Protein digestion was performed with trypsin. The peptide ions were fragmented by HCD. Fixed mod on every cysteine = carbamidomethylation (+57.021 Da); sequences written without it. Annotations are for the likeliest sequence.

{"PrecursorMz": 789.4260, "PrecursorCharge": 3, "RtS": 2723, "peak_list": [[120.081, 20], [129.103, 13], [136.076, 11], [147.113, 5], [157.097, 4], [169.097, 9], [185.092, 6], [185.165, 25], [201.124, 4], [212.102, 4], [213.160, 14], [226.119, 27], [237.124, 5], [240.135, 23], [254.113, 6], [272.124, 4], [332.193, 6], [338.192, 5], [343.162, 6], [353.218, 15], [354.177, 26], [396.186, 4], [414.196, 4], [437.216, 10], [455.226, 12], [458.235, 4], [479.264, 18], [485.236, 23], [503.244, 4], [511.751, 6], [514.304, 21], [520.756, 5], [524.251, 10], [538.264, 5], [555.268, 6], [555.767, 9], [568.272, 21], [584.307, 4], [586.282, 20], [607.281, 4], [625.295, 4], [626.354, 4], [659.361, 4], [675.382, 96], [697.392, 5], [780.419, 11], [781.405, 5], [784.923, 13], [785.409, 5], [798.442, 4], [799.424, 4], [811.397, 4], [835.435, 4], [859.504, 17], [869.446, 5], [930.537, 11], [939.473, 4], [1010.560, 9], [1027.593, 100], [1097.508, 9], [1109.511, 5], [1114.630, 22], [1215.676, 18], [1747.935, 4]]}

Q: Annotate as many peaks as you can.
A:
- y10, 1027.593
- y6, 675.382
- internal PQ, 226.119
- internal PQQ, 354.177
- a2, 185.165
- y4++, 240.135
- internal PSSAAA, 485.236
- y11, 1114.630
- y10++, 514.304
- imm. F, 120.081
- y4, 479.264
- y12, 1215.676
- y8, 859.504
- internal PAAL, 353.218
- b2, 213.160
- y1-H2O, 129.103
- y15++, 784.923
- internal TPQQ, 455.226
- y9, 930.537
- b9-H2O, 780.419
- internal PA, 169.097
- y10-NH3, 1010.560
- internal PS, 185.092
- internal PSSA, 343.162
- internal PSS-H2O, 254.113
- y3, 332.193
- y6++, 338.192
- b8, 697.392
- y1, 147.113
- y2-NH3, 201.124
- b7, 626.354
- b9, 798.442
- y16++, 835.435
- internal QTSP, 414.196
- internal PSS, 272.124
- internal PS-CO, 157.097

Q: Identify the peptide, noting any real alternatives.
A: VLPSSAAATPQQTSPAALPVFNAK (prob. 0.99)